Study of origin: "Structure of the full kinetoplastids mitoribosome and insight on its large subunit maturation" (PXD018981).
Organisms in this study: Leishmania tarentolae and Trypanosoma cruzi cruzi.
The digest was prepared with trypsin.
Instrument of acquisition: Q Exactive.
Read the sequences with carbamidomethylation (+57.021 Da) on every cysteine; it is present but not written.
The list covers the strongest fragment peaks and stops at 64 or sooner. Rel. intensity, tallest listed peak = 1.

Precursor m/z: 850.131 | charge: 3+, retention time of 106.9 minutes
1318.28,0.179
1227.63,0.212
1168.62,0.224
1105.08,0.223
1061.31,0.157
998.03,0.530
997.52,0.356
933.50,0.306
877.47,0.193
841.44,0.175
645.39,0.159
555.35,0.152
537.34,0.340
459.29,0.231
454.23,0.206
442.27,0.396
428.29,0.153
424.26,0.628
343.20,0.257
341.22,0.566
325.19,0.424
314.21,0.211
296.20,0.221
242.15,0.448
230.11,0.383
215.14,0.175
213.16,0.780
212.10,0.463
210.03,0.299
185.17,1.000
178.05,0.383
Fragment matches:
459.29 y4
645.39 y6 +SV
841.44 y16++
933.50 y18++ +LA
997.52 y20++ +GA
1168.62 y23++ +QTL
213.16 b2 +VL
341.22 b3 +Q
442.27 b4 +T
555.35 b5 +L
424.26 b4-H2O
537.34 b5-H2O
185.17 a2
212.10 int QT-H2O
215.14 int TL
230.11 int QT
242.15 int LQ
325.19 int LQT-H2O
343.20 int LQT
998.03 y20++ 13C
First choice: VLQTLGALAATAEGNHRAESVAQIK, probability 90%
Modified residues: none
Elemental formula: C109H186N34O36
Monoisotopic mass: 2547.3769 Da
Intensity explained: 77%
Taxon: Leishmania tarentolae
Precursor neutral mass: 2547.371 Da
Order not shown by the fragments: V1-L2, G6-A7, L8-A9, A10-E19, S20-V21, A22-K25